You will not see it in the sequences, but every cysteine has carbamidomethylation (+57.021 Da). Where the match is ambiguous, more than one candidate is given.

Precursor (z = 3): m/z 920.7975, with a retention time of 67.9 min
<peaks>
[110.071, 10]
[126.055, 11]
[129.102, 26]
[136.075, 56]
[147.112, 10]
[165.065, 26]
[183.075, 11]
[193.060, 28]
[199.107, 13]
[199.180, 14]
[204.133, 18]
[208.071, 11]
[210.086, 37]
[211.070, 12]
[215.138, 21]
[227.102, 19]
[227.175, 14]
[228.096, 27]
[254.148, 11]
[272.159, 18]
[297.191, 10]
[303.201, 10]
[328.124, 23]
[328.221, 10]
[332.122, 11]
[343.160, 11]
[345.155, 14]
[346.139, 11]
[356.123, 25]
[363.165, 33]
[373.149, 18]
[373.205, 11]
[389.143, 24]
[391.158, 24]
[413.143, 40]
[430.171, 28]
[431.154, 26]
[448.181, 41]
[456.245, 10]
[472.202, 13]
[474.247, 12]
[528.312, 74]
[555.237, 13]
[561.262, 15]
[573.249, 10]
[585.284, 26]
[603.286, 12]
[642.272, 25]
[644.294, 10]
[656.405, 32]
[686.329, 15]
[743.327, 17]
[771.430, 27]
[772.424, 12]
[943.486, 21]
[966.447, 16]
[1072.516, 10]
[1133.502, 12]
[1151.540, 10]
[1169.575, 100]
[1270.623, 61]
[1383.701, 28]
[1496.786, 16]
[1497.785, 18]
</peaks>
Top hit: (+42.01)-QGYGLTETTSAILITPEGDDKPGAVGK 80%
Annotation:
- y1, 147.112
- y2, 204.133
- y3, 303.201
- y6, 528.312
- y7, 656.405
- y8, 771.430
- y10, 943.486
- y11, 1072.516
- y12, 1169.575
- y12 2+, 585.284
- y13, 1270.623
- y14, 1383.701
- y15, 1496.786
- b2, 228.096
- b3, 391.158
- b4, 448.181
- b5, 561.262
- y1-H2O, 129.102
- b2-H2O, 210.086
- b2-NH3, 211.070
- b3-H2O, 373.149
- b4-H2O, 430.171
- b4-NH3, 431.154
- b6-H2O, 644.294
- b11-H2O, 1133.502
- a3, 363.165
- TP internal, 199.107
- IL-CO internal, 199.180
- LT internal, 215.138
- PE internal, 227.102
- IL internal, 227.175
- GLT-H2O internal, 254.148
- GLT internal, 272.159
- LIT internal, 328.221
- TSAI internal, 373.205
- PEGDDK internal, 642.272
- Imm-Y, 136.075
- y15 isotope, 1497.785

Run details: Protease: trypsin. Fragmentation by HCD; spectra measured on Q Exactive.